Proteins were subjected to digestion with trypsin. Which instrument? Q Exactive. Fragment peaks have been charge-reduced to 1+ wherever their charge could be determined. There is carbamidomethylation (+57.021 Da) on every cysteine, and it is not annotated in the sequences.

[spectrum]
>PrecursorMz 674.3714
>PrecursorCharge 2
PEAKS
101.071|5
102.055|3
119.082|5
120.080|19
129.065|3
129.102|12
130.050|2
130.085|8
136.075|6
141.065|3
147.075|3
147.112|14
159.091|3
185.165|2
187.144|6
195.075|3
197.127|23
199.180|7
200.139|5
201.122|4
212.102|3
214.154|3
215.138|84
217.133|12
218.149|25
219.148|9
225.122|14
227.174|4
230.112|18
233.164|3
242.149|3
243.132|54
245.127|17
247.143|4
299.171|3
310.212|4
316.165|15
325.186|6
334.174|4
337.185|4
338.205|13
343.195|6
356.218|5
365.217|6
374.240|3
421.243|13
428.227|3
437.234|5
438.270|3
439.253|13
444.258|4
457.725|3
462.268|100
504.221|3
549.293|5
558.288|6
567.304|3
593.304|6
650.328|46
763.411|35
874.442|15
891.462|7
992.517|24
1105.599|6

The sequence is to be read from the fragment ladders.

The precursor's neutral mass is 1346.728 Da, given m/z 674.3714 and charge 2+.

From the C-terminus, the y series, with water plus one proton (19.018) as its origin:
y1 147.112: +128.094 = K
y2 218.149: +71.037 = A
y3 365.217: +147.068 = F
y4 462.268: +97.051 = P
y5 593.304: +131.036 = M
y6 650.328: +57.024 = G
y7 763.411: +113.083 = L/I
y8 891.462: +128.051 = Q
y9 992.517: +101.055 = T
y10 1105.599: +113.082 = L/I
The gap from the last y ion to the whole peptide (MH+) is 242.14, which corresponds to a gap consistent with E + L/I, or K + N

b series read N-terminus first; origin at a proton (1.007):
b2 243.132: +242.125 = a gap consistent with E + L/I, or K + N
b3 356.218: +113.086 = L/I

These singly charged ions give only part of the sequence: {242.125}LTQLGMPFAK. L is written for L/I.

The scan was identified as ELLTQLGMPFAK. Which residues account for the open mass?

EL accounts for the 242.125 gap (calc. 242.127).
Its calculated mass is 1346.727 Da, and the precursor gives 1346.728.

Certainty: 0.99
Interpreted peaks: 147.112 -> y1; 218.149 -> y2; 365.217 -> y3; 462.268 -> y4; 593.304 -> y5; 650.328 -> y6; 763.411 -> y7; 891.462 -> y8; 992.517 -> y9; 1105.599 -> y10; 243.132 -> b2; 356.218 -> b3; 129.102 -> y1-H2O; 130.085 -> y1-NH3; 200.139 -> y2-H2O; 201.122 -> y2-NH3; 444.258 -> y4-H2O; 874.442 -> y8-NH3; 225.122 -> b2-H2O; 338.205 -> b3-H2O; 439.253 -> b4-H2O; 567.304 -> b5-H2O; 102.055 -> a1; 215.138 -> a2; 199.180 -> internal LL-CO; 212.102 -> internal TQ-H2O; 214.154 -> internal QL-CO; 217.133 -> internal PF-CO; 227.174 -> internal LL; 230.112 -> internal TQ; 242.149 -> internal QL; 245.127 -> internal PF; 299.171 -> internal QLG; 316.165 -> internal PFA; 325.186 -> internal LTQ-H2O; 343.195 -> internal LTQ; 101.071 -> immonium Q; 120.080 -> immonium F